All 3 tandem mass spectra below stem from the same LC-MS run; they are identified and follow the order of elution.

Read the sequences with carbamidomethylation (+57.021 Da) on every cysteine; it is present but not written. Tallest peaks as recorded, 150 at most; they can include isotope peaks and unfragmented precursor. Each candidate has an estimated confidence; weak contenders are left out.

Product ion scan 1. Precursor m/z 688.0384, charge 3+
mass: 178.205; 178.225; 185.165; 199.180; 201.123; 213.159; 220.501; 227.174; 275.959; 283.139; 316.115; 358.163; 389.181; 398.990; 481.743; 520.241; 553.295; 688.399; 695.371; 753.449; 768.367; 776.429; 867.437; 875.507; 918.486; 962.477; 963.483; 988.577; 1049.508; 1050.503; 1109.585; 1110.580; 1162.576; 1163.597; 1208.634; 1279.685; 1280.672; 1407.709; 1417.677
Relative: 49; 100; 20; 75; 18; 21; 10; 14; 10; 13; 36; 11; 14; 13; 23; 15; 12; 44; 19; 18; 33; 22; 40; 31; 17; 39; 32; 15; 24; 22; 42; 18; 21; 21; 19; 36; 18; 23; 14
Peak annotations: 768.367 y6 | 867.437 y7 +V | 1109.585 y8 +K(+114.04) | 1208.634 y9 +V | 1279.685 y10 +A | 918.486 y15 2+ | 227.174 b2 +LL | 389.181 y3-NH3 | 695.371 y11-H2O 2+ | 199.180 a2 | 316.115 internal DEA | 358.163 internal LDE | 1110.580 y8 isotope
Match: LLDEAIQAVK(+114.04)VQSFQMK (90%)
Monoisotopic mass: 2061.0929 Da; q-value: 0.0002; Residues whose order the peaks leave open: D3-Q7, Q12-K17

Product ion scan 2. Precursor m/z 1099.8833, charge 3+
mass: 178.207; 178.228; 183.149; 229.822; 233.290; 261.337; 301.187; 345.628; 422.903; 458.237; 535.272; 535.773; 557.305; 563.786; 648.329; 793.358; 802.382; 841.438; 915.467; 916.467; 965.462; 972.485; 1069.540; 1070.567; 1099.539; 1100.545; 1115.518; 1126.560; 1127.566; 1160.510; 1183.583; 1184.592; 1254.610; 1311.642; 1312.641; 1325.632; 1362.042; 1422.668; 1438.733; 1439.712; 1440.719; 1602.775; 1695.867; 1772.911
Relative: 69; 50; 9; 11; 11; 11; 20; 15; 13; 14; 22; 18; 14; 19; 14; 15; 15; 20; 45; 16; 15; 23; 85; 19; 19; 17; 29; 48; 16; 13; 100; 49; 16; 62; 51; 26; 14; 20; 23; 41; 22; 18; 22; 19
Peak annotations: 301.187 y3 +GPK | 557.305 y6 +GAQ | 915.467 y10 | 458.237 y10 2+ | 972.485 y11 +G | 1069.540 y12 +P | 535.272 y12 2+ | 1126.560 y13 +G | 563.786 y13 2+ | 1183.583 y14 +G | 1254.610 y15 +A | 1311.642 y16 +G | 1439.712 y17 +Q | 1602.775 y18 +Y | 841.438 b6 | 1115.518 b8 +CN | 1325.632 b10 +PI | 1438.733 b11 +I | 1695.867 b14 +SGL | 1422.668 y17-NH3 | 535.773 y12 2+ isotope | 916.467 y10 isotope | 1127.566 y13 isotope | 1184.592 y14 isotope | 1312.641 y16 isotope | 1440.719 y17 isotope
Match: K(+114.04)ELEQVCNPIISGLYQGAGGPGPGGFGAQGPK (90%)
Monoisotopic mass: 3296.6248 Da; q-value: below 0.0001; Residues whose order the peaks leave open: K1-V6, C7-N8, P9-I10, S12-L14, P23-F26, G27-Q29, G30-K32

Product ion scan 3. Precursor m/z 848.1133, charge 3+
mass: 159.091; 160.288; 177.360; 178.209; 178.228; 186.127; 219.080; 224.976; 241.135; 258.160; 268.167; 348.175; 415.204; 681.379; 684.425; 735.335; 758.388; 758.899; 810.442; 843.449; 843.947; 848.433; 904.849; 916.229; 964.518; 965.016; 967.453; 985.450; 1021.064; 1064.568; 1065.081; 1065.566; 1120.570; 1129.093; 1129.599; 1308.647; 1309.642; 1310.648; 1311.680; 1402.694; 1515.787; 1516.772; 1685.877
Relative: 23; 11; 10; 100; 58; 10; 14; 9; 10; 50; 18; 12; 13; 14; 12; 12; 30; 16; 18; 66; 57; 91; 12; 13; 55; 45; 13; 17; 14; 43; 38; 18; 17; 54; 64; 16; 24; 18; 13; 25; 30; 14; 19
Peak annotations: 1402.694 y12 | 1515.787 y13 +L | 758.388 y13 2+ | 1685.877 y15 +GI | 843.449 y15 2+ | 964.518 y16 2+ +K(+114.04) | 1021.064 y17 2+ +L | 1064.568 y18 2+ +S | 1129.093 y19 2+ +E | 415.204 b3 +WVE | 1120.570 y19-NH3 2+ | 258.160 a2 | 159.091 Imm-W | 843.947 y15 2+ isotope | 965.016 y16 2+ isotope | 1129.599 y19 2+ isotope
Match: WVESLK(+114.04)GILADEDSSRPVWLK (90%)
Monoisotopic mass: 2541.3227 Da; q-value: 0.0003; Residues whose order the peaks leave open: W1-V2, G7-I8, A10-K21

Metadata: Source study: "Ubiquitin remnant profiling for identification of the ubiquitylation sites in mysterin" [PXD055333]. The sample was obtained from Homo sapiens. Conditions of this sample: strain: HEK293T; material: cells; genotype: mysterin RING finger and ATPase mutant (H4014N/K2426A/K2775A) overexpression; extract: K-ε-GG ubiquitin remnant peptide enrichment. Proteolysis: trypsin. Which instrument and fragmentation? Orbitrap Fusion Lumos and HCD.